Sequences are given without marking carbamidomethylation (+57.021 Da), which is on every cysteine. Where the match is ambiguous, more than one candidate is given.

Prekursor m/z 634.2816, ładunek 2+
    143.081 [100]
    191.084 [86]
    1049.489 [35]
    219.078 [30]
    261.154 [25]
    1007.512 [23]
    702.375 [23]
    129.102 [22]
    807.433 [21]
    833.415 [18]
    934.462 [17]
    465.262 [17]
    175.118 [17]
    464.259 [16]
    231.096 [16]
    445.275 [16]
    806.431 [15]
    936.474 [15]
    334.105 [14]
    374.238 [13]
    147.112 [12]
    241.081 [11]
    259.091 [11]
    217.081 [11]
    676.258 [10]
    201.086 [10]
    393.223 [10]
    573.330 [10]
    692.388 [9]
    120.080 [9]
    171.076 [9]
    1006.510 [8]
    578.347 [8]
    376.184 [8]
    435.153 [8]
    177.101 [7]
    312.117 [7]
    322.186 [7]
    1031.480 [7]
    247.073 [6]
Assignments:
129.102	y1-H2O
147.112	y1
191.084	a2
217.081	int DT
219.078	b2
247.073	int MD
261.154	y2
334.105	b3
374.238	y3
435.153	b4
445.275	y4
573.330	y5
702.375	y6
833.415	y7
934.462	y8
1031.480	y9-H2O
1049.489	y9
Proposed peptides:
1. SMDTMEQALNK - 0.99
Chemical formula: C50H86N14O20S2 | Calculated mass: 1266.5584 Da | Explained intensity: 49% | Bond coverage: 9 of 10 | Protein's organism: Mus musculus | Specificity: one end was not made by the enzyme | Residues the ladder does not order: S1-M2

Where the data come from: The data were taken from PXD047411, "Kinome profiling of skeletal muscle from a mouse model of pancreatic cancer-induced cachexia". The sample under study is from Mus musculus. The sample: strain: C57BL/6J; material: quadriceps muscle; extract: multiplexed kinase inhibitor bead enrichment. Proteins were cut into peptides with trypsin. Instrument = Q Exactive HF; fragmentation = HCD.